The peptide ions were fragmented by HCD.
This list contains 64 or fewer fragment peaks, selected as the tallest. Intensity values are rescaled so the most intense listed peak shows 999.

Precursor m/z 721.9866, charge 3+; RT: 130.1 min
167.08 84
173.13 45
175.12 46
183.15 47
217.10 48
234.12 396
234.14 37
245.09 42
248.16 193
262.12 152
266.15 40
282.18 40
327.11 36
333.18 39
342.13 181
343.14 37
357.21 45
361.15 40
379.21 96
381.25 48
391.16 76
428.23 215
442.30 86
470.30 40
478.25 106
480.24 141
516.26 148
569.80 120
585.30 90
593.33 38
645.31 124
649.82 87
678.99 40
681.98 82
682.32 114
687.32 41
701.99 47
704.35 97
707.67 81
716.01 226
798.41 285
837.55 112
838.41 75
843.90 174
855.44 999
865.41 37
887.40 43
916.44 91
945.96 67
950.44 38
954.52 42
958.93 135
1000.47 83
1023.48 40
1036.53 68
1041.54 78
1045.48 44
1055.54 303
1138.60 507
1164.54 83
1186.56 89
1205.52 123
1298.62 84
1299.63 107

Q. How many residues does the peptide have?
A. It has 18 residues.

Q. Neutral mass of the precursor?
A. (m/z − 1.00728) × 3 = 2162.938 Da.

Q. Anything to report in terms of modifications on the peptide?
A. Yes, the peptide bears carbamidomethylation on C5 and carbamidomethylation on C8.

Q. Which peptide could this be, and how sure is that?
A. NFEDC[Carbamidomethyl]SLC[Carbamidomethyl]PSVPIEHGFR
Conf.: 0.90

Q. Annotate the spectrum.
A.
175.12  y1
234.12  a2
245.09  b2-NH3
262.12  b2
361.15  internal C[Carbamidomethyl]SL
379.21  y3
391.16  b3
428.23  y7++
516.26  y4
569.80  y10++
645.31  y5
649.82  y11++
838.41  y7-NH3
855.44  y7
887.40  y15++
954.52  y8
1041.54  y9
1138.60  y10
1298.62  y11
1299.63  y11 M+1

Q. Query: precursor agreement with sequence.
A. -6.2 ppm, based on a calculated m/z of 721.9911.

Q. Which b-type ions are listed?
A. b2 and b3.

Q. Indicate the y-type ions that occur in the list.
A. y1, y3, y4, y5, y7, y8, y9, y10, y11 and y15.

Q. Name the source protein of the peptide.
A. Protein TASOR (TASOR, Q9UK61), residues 882 to 899.